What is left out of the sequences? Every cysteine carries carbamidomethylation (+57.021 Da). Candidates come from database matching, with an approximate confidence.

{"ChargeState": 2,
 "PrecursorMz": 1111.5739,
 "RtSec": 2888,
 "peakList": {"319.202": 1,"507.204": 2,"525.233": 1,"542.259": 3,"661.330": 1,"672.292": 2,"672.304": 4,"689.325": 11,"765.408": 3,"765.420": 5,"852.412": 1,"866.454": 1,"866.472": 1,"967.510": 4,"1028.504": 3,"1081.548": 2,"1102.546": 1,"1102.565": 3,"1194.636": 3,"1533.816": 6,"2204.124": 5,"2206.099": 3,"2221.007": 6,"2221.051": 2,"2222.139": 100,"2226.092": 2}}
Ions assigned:
y3 319.20
b5-NH3 525.23
b5 542.26
a6 661.33
b6-NH3 672.30
b6 689.33
y7 765.42
y8 866.45
y9 967.51
b9 1028.50
y10 1081.55
prec-H2O^2 1102.57
y11 1194.64
y14 1533.82
prec 2222.14
Sequence: LGNQEFPEILNTTPSVYATK
Certainty: 0.90
Alternatives: none close
Chemical formula: C100H156N24O33
Cleavages seen: 8 of 19
Order taken from the database: L1-E5, P7-I9, P14-Y17, A18-K20

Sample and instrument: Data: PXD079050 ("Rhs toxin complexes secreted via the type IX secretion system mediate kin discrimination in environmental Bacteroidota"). The sample was prepared from Chryseobacterium nematophagum. The sample: material: culture supernatant (secreted proteins); genotype: wild type; time: overnight culture; extract: TCA precipitation. Cleavage enzyme: trypsin. The experiment used timsTOF HT as its mass spectrometer.